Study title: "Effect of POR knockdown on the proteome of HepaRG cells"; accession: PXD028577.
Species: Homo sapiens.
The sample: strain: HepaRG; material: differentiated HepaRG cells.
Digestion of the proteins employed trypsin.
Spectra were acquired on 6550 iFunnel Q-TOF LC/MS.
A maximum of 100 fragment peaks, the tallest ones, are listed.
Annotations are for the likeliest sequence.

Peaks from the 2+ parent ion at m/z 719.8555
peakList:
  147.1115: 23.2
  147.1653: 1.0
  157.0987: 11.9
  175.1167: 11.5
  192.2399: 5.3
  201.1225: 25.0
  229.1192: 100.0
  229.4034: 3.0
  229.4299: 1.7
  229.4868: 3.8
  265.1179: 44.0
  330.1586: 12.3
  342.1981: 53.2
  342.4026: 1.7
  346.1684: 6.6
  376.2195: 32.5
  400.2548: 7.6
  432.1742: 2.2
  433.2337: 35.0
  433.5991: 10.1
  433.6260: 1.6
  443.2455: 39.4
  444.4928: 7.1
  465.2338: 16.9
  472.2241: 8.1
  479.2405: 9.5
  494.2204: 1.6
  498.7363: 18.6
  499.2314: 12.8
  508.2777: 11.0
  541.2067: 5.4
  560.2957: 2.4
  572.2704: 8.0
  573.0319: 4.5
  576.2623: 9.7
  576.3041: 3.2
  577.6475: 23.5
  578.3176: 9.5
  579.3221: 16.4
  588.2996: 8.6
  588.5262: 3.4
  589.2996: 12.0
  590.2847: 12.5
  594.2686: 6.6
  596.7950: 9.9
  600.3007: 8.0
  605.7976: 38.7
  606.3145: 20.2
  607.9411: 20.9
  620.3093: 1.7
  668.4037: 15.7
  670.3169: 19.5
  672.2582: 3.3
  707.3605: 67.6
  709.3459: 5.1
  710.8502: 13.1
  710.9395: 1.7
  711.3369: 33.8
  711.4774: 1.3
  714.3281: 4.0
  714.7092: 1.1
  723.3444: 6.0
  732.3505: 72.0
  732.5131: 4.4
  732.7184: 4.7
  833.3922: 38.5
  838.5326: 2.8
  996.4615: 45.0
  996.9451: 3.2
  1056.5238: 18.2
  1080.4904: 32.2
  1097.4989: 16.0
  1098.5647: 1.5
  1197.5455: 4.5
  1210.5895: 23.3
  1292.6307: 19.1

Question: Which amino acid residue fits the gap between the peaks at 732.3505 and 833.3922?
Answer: Observed 101.0417, residue mass 101.0477, matched to threonine (T).

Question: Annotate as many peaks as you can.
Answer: 147.1115 (y1 +K) | 376.2195 (y3 +TQ) | 433.2337 (y4 +G) | 732.3505 (y7 +PSD) | 833.3922 (y8 +T) | 996.4615 (y9 +Y) | 498.7363 (y9++) | 1097.4989 (y10 +T) | 1210.5895 (y11 +I) | 605.7976 (y11++) | 670.3169 (y12++ +E) | 229.1192 (b2 +VE) | 342.1981 (b3 +I) | 443.2455 (b4 +T) | 606.3145 (b5 +Y) | 707.3605 (b6 +T) | 714.3281 (y7-H2O) | 1080.4904 (y10-NH3) | 596.7950 (y11-H2O++) | 588.2996 (b5-H2O) | 201.1225 (a2) | 578.3176 (a5) | 710.8502 (p-H2O++) | 711.3369 (p-NH3++) | 265.1179 (int. TY)

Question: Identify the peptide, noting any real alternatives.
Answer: VEITYTPSDGTQK [0.99]

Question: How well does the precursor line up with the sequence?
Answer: The m/z calculates to 719.8566, so the error is -1.6 ppm.

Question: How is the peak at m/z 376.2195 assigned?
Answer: That peak, m/z 376.2195, is y3: the last 3 residues (TQK), charge 1+.

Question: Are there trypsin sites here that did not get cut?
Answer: No site was missed.

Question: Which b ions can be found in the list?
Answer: b2, b3, b4, b5 and b6.